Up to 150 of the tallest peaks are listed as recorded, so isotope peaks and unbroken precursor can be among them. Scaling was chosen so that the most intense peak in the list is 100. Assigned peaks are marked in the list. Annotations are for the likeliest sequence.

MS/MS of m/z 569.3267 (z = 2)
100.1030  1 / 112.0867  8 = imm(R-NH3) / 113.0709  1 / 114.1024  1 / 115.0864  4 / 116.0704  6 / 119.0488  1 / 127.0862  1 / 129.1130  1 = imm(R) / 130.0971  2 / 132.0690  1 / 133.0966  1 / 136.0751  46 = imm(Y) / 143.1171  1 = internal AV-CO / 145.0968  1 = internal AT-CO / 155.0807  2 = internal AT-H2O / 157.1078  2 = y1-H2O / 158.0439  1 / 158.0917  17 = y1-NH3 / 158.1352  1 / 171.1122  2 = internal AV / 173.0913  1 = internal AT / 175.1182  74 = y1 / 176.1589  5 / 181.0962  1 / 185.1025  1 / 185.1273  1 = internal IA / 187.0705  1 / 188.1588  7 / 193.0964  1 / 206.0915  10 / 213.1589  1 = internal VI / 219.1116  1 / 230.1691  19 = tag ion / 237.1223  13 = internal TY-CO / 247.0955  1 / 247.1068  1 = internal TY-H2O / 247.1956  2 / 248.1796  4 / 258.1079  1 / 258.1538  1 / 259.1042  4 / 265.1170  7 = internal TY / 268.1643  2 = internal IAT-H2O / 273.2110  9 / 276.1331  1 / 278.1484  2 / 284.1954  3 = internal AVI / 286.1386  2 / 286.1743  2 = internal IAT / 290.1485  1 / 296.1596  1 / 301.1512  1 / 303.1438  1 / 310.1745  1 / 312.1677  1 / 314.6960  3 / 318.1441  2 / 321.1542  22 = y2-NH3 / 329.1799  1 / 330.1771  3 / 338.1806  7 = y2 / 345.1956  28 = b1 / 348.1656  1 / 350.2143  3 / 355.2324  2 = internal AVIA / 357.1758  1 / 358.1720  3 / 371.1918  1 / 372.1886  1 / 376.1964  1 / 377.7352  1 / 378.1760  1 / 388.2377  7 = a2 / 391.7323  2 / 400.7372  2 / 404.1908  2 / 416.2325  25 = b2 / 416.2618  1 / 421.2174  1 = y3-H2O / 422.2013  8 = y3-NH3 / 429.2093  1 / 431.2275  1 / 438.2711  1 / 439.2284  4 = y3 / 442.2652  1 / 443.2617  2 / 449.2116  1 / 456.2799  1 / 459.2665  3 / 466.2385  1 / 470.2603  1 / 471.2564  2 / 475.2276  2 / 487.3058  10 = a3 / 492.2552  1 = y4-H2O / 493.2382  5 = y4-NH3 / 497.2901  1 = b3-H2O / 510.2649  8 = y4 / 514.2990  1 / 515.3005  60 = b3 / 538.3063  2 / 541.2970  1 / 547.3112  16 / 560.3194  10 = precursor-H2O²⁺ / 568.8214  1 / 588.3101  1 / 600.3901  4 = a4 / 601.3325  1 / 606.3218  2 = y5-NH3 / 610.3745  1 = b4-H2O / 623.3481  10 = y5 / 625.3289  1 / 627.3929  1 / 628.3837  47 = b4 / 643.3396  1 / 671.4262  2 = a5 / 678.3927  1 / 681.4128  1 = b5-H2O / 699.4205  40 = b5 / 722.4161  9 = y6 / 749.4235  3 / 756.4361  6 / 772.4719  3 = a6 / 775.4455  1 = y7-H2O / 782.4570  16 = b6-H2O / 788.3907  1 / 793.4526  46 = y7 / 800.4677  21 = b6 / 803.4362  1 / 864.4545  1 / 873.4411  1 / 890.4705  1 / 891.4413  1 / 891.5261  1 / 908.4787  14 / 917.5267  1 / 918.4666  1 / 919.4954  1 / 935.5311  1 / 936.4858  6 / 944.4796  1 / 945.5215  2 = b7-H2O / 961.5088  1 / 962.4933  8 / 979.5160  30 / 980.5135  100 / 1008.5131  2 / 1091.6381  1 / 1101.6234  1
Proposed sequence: [TMT6plex]-DAVIATYR [99%]
PTMs: a TMT 6/10/11-plex tag on the N-terminus
Theoretical neutral mass: 1136.6393 Da
Precursor mass error: -0.4 ppm
Share of listed intensity explained: 65%
Source protein: Peptidase M20 domain-containing protein 2 (NEMVEDRAFT_v1g132910, A7SUT4)
Location: 174-181
Species: Nematostella vectensis
Precursor neutral mass: 1136.639 Da
Stretches of unproven order: none

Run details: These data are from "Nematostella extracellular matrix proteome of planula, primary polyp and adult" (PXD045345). Species: Nematostella vectensis. Sample conditions: material: decellularized mesoglea (extracellular matrix). The proteins had been digested by trypsin. Spectrometer: Q Exactive.